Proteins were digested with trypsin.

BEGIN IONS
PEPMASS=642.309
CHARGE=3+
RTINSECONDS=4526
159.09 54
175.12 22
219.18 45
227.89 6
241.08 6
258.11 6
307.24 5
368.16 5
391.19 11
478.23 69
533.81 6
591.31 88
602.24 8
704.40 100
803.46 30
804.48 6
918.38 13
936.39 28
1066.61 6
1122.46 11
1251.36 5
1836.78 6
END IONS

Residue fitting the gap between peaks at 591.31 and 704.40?
Gap: 113.09 | Match: leucine or isoleucine (L/I) | Residue mass: 113.08

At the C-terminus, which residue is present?
Arginine (R)

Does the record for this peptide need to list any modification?
No modification to report.

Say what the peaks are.
m/z 175.12: y1 +R
m/z 391.19: y3 +TD
m/z 478.23: y4 +S
m/z 591.31: y5 +L
m/z 704.40: y6 +L
m/z 803.46: y7 +V
m/z 258.11: b2 +QE
m/z 936.39: b8
m/z 1122.46: b9 +W
m/z 241.08: b2-NH3
m/z 602.24: b5-NH3
m/z 918.38: b8-H2O
m/z 159.09: immonium W

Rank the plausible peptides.
QEFVDMEGWVLLSTDR
Probability correct: 99%
Other candidates: none found

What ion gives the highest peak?
It is y6 at m/z 704.40: the last 6 residues (LLSTDR), charge 1+.

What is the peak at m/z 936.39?
m/z 936.39 represents b8, namely the first 8 residues (QEFVDMEG), charge 1+.

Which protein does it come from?
Laminin subunit alpha-5 (LAMA5, O15230), residues 1645 to 1660.